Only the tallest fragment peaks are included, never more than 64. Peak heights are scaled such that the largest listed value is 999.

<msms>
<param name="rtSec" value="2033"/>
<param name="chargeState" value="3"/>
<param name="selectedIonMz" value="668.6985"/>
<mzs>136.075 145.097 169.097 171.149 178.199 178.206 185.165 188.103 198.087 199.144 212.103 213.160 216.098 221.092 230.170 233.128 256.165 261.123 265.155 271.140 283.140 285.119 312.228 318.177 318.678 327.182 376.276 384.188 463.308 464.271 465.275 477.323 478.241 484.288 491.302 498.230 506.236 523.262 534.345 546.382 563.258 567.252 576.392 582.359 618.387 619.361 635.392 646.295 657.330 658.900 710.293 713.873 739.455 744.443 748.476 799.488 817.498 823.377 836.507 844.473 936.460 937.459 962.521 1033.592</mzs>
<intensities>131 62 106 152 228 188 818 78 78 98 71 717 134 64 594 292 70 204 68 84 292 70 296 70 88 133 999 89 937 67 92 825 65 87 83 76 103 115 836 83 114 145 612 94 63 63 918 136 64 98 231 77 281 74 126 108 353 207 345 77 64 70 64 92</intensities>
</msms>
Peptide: QGSLHGM[Oxidation]LINTPYVTK[TMT6plex] - 0.90
Formula: C86[13C]4H147N22[15N]O26S; Theoretical neutral mass: 2003.0713 Da; Mass error: +1.2 ppm; Share of listed intensity explained: 34%; Protein match: Acetyl-CoA carboxylase 2 (Acacb, E9Q4Z2); Residues: 1674-1689
Labelled peaks:
* 136.08 = imm Y
* 230.17 = whole tag
* 376.28 = y1
* 477.32 = y2
* 506.24 = b5-NH3
* 523.26 = b5
* 563.26 = b6-NH3
* 576.39 = y3
* 710.29 = b7-NH3
* 739.46 = y4
* 823.38 = b8-NH3
* 836.51 = y5
* 936.46 = b9-NH3
* 937.46 = b9-NH3 isotope
* 1033.59 = y7-H2O

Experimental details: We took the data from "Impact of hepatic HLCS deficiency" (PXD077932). Sample from Mus musculus. Proteins were digested with trypsin. Peptides were fragmented with HCD and the spectra were recorded on Orbitrap Fusion Lumos.